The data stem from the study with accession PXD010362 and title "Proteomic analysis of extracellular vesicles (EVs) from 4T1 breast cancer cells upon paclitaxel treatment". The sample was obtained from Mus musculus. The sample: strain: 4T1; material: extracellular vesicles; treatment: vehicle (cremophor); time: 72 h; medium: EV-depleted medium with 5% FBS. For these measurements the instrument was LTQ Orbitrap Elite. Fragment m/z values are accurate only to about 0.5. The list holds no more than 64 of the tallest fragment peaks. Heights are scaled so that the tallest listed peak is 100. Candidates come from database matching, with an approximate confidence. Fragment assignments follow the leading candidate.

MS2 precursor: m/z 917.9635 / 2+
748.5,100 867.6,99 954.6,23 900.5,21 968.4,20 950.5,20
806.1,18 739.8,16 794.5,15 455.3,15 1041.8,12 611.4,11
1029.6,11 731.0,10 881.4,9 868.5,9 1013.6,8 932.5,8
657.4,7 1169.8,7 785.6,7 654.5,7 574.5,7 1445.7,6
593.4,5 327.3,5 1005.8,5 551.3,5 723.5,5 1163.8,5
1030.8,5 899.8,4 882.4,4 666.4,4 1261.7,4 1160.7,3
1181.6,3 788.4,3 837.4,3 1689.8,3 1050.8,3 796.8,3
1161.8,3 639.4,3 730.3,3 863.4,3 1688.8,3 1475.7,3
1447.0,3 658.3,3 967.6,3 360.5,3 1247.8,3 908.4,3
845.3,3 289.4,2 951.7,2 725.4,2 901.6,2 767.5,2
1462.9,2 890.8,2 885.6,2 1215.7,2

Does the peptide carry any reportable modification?
Yes: ammonia loss on the N-terminus.

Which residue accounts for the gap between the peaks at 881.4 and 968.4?
The gap comes to 87.0. The residue that fits is serine (S), residue mass 87.0.

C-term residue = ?
The residue is lysine (K).

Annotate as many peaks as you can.
m/z 289.4: y3
m/z 360.5: y4
m/z 574.5: y6
m/z 867.6: y9
m/z 954.6: y10
m/z 1041.8: y11
m/z 1169.8: y12
m/z 748.5: y16^2
m/z 806.1: y17^2
m/z 551.3: b6
m/z 666.4: b7
m/z 794.5: b8
m/z 881.4: b9
m/z 968.4: b10
m/z 1261.7: b13
m/z 1475.7: b15
m/z 1688.8: b18
m/z 455.3: y5-H2O
m/z 739.8: y16-H2O^2
m/z 863.4: b9-H2O
m/z 950.5: b10-H2O
m/z 868.5: y9 M+1
m/z 882.4: b9 M+1
m/z 1689.8: b18 M+1

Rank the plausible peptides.
1) (-17.03)-QLDPGGDQSSPPVTLAAAK, confident, 99%

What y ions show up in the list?
y3, y4, y6, y9, y10, y11, y12, y16 and y17.